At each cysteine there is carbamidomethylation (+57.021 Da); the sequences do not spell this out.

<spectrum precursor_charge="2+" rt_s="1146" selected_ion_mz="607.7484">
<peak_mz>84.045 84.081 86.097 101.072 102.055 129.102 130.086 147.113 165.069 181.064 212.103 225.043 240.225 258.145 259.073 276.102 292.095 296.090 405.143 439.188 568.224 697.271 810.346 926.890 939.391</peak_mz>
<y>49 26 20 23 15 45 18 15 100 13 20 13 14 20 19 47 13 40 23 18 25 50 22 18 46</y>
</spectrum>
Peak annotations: y5 697.271 | imm(E-H2O) 84.045 | b2 276.102 | y7 939.391 | y1-H2O 129.102 | imm(K-NH3) 84.081 | y4 568.224 | imm(Q) 101.072 | b3 405.143 | y6 810.346 | imm(L/I) 86.097 | y2-H2O 258.145 | b2-CH4SO 212.103 | b2-NH3 259.073 | y1-NH3 130.086 | y3 439.188 | imm(E) 102.055 | y1 147.113
Sequence: M[Oxidation]QEIEEM[Dioxidation]EK
Assignment confidence: fairly confident, 90%
Modifications: oxidation on M1 and dioxidation on M7; Calculated monoisotopic mass: 1213.4843 Da; Precursor mass error: -1.7 ppm; Explained intensity: 70%; Backbone bonds with an ion: 6 of 8; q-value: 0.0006; Neutral mass: 1213.482 Da; Stretches of unproven order: M1-Q2, M7-E8

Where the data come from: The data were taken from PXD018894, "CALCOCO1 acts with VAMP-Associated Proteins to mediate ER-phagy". Biological source: Homo sapiens. Enzymatic digestion was performed using trypsin. These are HCD spectra acquired on Q Exactive.